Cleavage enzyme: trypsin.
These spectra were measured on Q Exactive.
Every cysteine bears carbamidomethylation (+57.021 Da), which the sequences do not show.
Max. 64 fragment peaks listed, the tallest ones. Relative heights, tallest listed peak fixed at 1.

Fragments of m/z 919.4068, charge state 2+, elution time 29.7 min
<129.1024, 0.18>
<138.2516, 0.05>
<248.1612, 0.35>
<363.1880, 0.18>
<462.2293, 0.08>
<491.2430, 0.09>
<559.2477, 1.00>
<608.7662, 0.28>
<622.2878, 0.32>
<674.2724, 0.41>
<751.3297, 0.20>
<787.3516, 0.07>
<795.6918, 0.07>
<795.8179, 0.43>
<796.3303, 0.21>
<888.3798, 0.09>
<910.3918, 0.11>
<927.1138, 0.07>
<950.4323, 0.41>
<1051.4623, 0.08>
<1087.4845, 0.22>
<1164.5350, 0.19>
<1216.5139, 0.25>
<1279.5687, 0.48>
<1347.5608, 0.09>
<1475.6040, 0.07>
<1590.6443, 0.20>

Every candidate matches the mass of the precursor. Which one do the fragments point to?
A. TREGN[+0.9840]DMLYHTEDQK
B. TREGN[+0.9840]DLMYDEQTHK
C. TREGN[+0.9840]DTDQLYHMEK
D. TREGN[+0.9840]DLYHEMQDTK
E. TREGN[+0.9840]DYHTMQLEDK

Option D, TREGN[+0.9840]DLYHEMQDTK. The counts of b and y ions that match are 4 for A, 6 for B, 4 for C, 20 for D and 4 for E.

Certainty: 0.99
Annotation: 129.1024: y1-H2O+, 248.1612: y2+, 363.1880: y3+, 491.2430: y4+, 559.2477: b5+, 608.7662: b10++, 622.2878: y5+, 674.2724: b6+, 751.3297: y6+, 787.3516: b7+, 795.8179: b13++, 888.3798: y7+, 910.3918: prec-H2O++, 950.4323: b8+, 1051.4623: y8+, 1087.4845: b9+, 1164.5350: y9+, 1216.5139: b10+, 1279.5687: y10+, 1347.5608: b11+, 1475.6040: b12+, 1590.6443: b13+